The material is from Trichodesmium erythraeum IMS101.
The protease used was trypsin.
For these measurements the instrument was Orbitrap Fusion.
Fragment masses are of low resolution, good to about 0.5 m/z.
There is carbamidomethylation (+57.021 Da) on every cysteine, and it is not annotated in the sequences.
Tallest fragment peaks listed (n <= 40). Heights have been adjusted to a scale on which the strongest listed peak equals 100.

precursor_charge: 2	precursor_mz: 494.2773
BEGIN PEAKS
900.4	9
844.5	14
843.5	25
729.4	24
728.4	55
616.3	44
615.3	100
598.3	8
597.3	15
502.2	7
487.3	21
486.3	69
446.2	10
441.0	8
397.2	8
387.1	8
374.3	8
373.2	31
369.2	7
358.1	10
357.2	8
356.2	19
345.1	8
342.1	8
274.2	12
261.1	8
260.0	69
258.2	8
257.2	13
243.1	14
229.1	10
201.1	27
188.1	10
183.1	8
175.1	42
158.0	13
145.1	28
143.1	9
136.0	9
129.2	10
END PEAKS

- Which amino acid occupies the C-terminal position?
  Arginine, R.

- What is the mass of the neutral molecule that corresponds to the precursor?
  Neutral mass = 2 × (m/z − 1.00728) = 986.540 Da.

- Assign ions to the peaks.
  y5 at 615.3, b3 at 260.0, y4 at 486.3, y6 at 728.4, y5 13C at 616.3, y1 at 175.1, y3 or b4 at 373.2, b2 at 145.1, y7 at 843.5, y6 13C at 729.4, y4 13C at 487.3, y3-NH3 at 356.2, y5-H2O or b6-H2O at 597.3, y7 13C at 844.5, y1-NH3 at 158.0, y2-NH3 at 257.2, y2 at 274.2, y8 at 900.4, a4 at 345.1, b5 at 502.2

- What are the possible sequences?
  SGDLELVVR
Confidence: 99%

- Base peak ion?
  That peak, m/z 615.3, is y5: the last 5 residues (ELVVR), charge 1+.